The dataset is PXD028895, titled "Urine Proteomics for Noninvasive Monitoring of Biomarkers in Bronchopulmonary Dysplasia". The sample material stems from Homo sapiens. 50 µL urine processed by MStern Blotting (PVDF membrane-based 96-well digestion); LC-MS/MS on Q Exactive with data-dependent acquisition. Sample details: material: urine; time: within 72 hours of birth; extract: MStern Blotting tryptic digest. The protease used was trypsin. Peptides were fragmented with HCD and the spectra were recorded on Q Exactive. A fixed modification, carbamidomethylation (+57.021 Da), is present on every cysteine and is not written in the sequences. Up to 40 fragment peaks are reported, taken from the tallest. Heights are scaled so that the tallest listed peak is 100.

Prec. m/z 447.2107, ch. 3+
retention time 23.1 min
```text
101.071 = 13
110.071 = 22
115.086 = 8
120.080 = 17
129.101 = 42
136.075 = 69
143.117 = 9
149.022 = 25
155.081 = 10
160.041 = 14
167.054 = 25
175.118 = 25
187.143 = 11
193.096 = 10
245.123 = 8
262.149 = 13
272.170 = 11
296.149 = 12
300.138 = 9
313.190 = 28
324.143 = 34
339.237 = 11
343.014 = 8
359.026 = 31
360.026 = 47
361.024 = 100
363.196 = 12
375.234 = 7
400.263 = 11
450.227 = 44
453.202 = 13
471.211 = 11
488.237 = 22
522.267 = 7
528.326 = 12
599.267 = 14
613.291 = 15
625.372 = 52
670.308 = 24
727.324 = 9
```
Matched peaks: y1 +R at 175.118 | y2 +S at 262.149 | y3 +T at 363.196 | y4 +S at 450.227 | y5 +Y at 613.291 | b2 +HW at 324.143 | b3 +F at 471.211 | b4 +Q at 599.267 | b4^2+ at 300.138 | b5 +A at 670.308 | b6 +G at 727.324 | y2-17 at 245.123 | b3-18 at 453.202 | a2 at 296.149 | Q immonium at 101.071 | H immonium at 110.071 | F immonium at 120.080 | Y immonium at 136.075
Possible peptides:
#1 HWFQAGYSTSR (0.99)
Modifications: none | Chemical formula: C61H82N18O17 | Monoisotopic mass: 1338.6105 Da | Matched intensity: 42% | Backbone bonds with an ion: 9 of 10 | Protein: Protein-lysine 6-oxidase (LOX, P28300) | Protein positions: 123-133 | Organism: Homo sapiens | Residues whose order the peaks leave open: H1-W2